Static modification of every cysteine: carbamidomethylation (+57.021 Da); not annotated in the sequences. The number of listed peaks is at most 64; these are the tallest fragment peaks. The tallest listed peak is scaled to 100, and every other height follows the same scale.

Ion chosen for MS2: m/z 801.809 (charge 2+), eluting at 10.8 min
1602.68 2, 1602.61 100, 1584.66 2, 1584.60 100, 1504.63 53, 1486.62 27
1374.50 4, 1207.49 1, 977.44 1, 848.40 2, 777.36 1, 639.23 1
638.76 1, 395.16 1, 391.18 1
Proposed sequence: EVS[Phospho]DDEAEEKEDK
Confidence: 90%
Next best: n/a
Monoisotopic mass: 1601.5982 Da
Matched intensity: 38%
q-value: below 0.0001
Measured neutral mass: 1601.603 Da
Order not fixed by the main ion series: E1-V2, E8-K10, E11-K13
Annotated peaks: [(391.18, "y3"), (638.76, "y11-H3PO4++"), (777.36, "y6"), (848.40, "y7"), (977.44, "y8"), (1207.49, "y10"), (1374.50, "y11"), (1602.61, "prec")]

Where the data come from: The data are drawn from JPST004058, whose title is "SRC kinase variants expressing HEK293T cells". Sample species: Homo sapiens. Sample details: strain: HEK293T; material: cell lysate; extract: TiO2 phosphopeptide enrichment. The digestion used trypsin.